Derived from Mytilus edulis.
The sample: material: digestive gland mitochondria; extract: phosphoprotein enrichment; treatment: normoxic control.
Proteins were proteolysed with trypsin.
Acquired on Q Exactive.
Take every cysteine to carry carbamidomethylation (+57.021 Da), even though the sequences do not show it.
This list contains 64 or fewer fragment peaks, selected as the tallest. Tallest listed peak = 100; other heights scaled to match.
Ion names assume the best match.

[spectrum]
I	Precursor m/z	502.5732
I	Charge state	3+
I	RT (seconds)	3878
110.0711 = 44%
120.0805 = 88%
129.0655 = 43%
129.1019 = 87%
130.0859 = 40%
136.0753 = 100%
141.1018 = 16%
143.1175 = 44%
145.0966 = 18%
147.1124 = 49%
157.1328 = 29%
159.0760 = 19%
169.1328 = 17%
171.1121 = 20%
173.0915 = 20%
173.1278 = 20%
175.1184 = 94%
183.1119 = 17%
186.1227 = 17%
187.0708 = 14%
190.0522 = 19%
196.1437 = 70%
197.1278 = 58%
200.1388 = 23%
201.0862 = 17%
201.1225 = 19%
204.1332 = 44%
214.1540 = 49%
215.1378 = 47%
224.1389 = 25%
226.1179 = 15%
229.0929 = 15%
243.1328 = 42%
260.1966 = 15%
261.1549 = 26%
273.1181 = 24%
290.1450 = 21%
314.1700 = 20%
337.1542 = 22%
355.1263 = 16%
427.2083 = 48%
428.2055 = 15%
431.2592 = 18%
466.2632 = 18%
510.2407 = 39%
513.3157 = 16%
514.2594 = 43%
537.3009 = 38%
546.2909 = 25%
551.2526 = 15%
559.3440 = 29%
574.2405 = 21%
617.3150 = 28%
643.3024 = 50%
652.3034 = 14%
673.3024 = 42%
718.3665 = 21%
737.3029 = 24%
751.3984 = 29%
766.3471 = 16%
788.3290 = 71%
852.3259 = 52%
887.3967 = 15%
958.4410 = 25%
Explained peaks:
y1: 175.1184
y2: 290.1450
y3: 427.2083
y4: 574.2405
y5: 737.3029
y6: 852.3259
y2-NH3: 273.1181
y4-CH4SO: 510.2407
y5-CH4SO: 673.3024
y6-CH4SO: 788.3290
y7-CH4SO: 887.3967
y8-CH4SO: 958.4410
b2-H2O: 224.1389
b4-H2O: 466.2632
b5-H2O: 537.3009
b7-H2O: 751.3984
a2: 214.1540
internal LEA: 314.1700
imm H: 110.0711
imm Y: 136.0753
First choice: QILEAVDYM(+15.99)HDR
Confidence in the match: 0.99
PTMs: oxidation on M9 | Elemental formula: C64H100N18O22S | Theoretical neutral mass: 1504.6980 Da | Precursor mass error: -0.2 ppm | Share of listed intensity explained: 38% | Cleavages seen: 6 of 11 | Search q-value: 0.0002 | Species: Mytilus edulis